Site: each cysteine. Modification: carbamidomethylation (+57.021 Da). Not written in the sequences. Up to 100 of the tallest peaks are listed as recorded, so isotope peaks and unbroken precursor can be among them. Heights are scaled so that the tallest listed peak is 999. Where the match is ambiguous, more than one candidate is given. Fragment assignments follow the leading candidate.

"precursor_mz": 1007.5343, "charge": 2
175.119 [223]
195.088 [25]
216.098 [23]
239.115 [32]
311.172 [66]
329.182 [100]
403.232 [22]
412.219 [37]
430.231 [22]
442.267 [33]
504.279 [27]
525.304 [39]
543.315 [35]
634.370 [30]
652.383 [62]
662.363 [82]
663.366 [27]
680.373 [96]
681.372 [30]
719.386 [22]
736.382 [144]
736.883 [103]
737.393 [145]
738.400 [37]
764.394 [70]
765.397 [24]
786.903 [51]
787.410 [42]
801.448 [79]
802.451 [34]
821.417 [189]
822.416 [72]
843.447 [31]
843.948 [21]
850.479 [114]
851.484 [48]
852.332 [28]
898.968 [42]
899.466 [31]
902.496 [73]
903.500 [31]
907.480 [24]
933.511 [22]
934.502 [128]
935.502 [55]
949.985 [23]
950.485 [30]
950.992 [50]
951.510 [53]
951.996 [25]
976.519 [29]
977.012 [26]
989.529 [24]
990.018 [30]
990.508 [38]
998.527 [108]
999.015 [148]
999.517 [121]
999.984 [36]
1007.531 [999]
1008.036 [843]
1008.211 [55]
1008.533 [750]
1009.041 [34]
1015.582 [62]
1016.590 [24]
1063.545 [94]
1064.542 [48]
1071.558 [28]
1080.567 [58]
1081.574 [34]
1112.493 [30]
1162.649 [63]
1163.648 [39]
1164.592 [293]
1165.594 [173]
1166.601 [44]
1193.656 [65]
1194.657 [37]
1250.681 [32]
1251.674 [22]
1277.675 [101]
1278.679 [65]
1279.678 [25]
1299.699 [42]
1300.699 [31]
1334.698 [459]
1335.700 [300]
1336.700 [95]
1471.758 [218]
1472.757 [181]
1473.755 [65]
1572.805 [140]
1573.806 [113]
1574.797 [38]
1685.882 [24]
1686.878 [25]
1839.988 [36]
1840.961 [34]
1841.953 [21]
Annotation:
y1 +R: 175.119
y3 +LD: 403.232
y4 +T: 504.279
y6 +PY: 764.394
y7 +G: 821.417
y8 +L: 934.502
y9 +E: 1063.545
y10 +T: 1164.592
y11 +I: 1277.675
y12 +G: 1334.698
y13 +H: 1471.758
y13 2+: 736.382
y14 +T: 1572.805
y14 2+: 786.903
y15 +L: 1685.882
y15 2+: 843.447
y16 2+ +Q: 907.480
y17 2+ +S: 950.992
b3 +LSQ: 329.182
b4 +L: 442.267
b5 +T: 543.315
b6 +H: 680.373
b7 +G: 737.393
b8 +I: 850.479
b10 +TE: 1080.567
b11 +L: 1193.656
b12 +G: 1250.681
y16-NH3 2+: 898.968
b3-H2O: 311.172
b5-H2O: 525.304
b6-H2O: 662.363
b7-H2O: 719.386
b9-H2O: 933.511
a6: 652.383
prec-H2O 2+: 998.527
prec-NH3 2+: 999.015
prec 2+: 1007.531
int. HG: 195.088
int. SQ: 216.098
int. TH: 239.115
int. SQLT: 430.231
b6-H2O 13C: 663.366
b6 13C: 681.372
y13 2+ 13C: 736.883
b7 13C: 738.400
y6 13C: 765.397
y14 2+ 13C: 787.410
y7 13C: 822.416
y15 2+ 13C: 843.948
b8 13C: 851.484
y16-NH3 2+ 13C: 899.466
y8 13C: 935.502
prec-NH3 2+ 13C: 999.517
prec 2+ 13C: 1008.036
prec 2+ 13C2: 1008.533
prec 2+ 13C3: 1009.041
y9 13C: 1064.542
b10 13C: 1081.574
y10 13C: 1165.594
y10 13C2: 1166.601
b11 13C: 1194.657
b12 13C: 1251.674
y11 13C: 1278.679
y11 13C2: 1279.678
y12 13C: 1335.700
y12 13C2: 1336.700
y13 13C: 1472.757
y13 13C2: 1473.755
y14 13C: 1573.806
y14 13C2: 1574.797
y15 13C: 1686.878
Best hit: LSQLTHGITELGPYTLDR (almost certain, 99%)
Modified residues: none | Molecular formula: C89H144N24O29 | Calculated mass: 2013.0531 Da | Precursor error: +0.5 ppm | Bond coverage: 15 of 17 | Protein: Mucin-16 (MUC16, Q8WXI7) | Protein positions: 13415-13432 | Species: Homo sapiens | Neutral mass: 2013.054 Da

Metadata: The sample was obtained from Homo sapiens. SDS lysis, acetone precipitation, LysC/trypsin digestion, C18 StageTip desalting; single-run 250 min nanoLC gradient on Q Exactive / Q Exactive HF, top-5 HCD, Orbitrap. Sample conditions: material: high-grade serous ovarian tumour tissue; clinical group: high-grade serous ovarian cancer. The digesting enzyme was trypsin. For these spectra the fragmentation method was HCD.